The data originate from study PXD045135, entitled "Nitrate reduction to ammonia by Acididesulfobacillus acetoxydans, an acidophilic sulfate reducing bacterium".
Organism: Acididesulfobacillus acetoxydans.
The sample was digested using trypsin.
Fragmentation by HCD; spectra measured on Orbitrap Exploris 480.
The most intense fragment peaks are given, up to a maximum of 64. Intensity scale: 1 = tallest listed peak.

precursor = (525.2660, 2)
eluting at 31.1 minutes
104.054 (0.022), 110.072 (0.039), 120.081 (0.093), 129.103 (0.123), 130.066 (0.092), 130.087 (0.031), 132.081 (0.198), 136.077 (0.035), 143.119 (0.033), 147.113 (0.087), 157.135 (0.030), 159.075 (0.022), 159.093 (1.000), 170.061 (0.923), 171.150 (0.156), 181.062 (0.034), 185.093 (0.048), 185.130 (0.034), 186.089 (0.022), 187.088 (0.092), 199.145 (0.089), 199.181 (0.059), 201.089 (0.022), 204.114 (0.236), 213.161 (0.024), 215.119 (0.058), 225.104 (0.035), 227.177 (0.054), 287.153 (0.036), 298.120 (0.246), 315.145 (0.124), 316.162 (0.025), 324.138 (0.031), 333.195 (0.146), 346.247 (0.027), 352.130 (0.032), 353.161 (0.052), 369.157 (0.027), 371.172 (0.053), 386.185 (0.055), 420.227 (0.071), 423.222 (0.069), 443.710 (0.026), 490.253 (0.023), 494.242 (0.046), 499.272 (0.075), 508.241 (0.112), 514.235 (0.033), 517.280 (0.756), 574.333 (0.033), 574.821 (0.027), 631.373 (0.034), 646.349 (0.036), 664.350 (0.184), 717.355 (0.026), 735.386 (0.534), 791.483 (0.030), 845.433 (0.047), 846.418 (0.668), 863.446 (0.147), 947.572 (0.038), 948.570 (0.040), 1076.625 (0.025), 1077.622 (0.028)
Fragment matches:
mz,ion
147.113,y1 +K
333.195,y2 +W
420.227,y3 +S
517.280,y4 +P
664.350,y5 +F
735.386,y6 +A
863.446,y7 +Q
315.145,b2 +WQ
386.185,b3 +A
129.103,y1-H2O
130.087,y1-NH3
499.272,y4-H2O
845.433,y7-H2O
846.418,y7-NH3
423.222,y7-H2O^2
298.120,b2-NH3
369.157,b3-NH3
287.153,a2
185.093,PS internal
353.161,PSW-H2O internal
371.172,PSW internal
120.081,F immonium
159.093,W immonium
Peptide call: WQAFPSWK
Probability correct: 0.99
Modified residues: none; Monoisotopic mass: 1048.5131 Da; Error: +4.2 ppm; Taxon: Acididesulfobacillus acetoxydans; Termini: one end was not made by the enzyme